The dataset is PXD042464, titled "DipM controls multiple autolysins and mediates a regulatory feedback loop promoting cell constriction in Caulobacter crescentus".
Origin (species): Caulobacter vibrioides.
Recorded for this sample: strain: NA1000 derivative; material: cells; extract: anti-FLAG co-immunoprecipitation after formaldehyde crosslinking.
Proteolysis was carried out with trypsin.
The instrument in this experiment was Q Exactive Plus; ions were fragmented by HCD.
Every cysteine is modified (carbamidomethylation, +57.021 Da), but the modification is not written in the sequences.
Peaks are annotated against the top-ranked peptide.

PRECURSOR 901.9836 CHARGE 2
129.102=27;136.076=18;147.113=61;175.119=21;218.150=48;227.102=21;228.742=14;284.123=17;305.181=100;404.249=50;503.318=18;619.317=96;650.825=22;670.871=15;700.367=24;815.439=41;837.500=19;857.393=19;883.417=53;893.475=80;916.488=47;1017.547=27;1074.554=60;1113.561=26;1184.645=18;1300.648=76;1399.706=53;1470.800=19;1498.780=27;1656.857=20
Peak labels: 147.113 -> y1, 218.150 -> y2, 305.181 -> y3, 404.249 -> y4, 503.318 -> y5, 1184.645 -> y12, 619.317 -> b5, 815.439 -> b7, 916.488 -> b8, 1017.547 -> b9, 1074.554 -> b10, 1300.648 -> b12, 650.825 -> b12^2, 1399.706 -> b13, 700.367 -> b13^2, 1498.780 -> b14, 1656.857 -> b16, 129.102 -> y1-H2O, 1470.800 -> a14, 893.475 -> parent-NH3^2, 227.102 -> int. EP, 284.123 -> int. GEP, 136.076 -> imm(Y)
Peptide: RLYGEPVTTGPEVVSAK
ID confidence: secure
Modifications: none; Precursor error: -2.6 ppm; Explained intensity: 85%; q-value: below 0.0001; Protein: Sialic acid-specific 9-O-acetylesterase (CCNA_03151, A0A0H3CCH7); Position in protein: 535-551; Observed mass: 1801.953 Da; Order taken from the database: R1-E5, P6-V7, P11-E12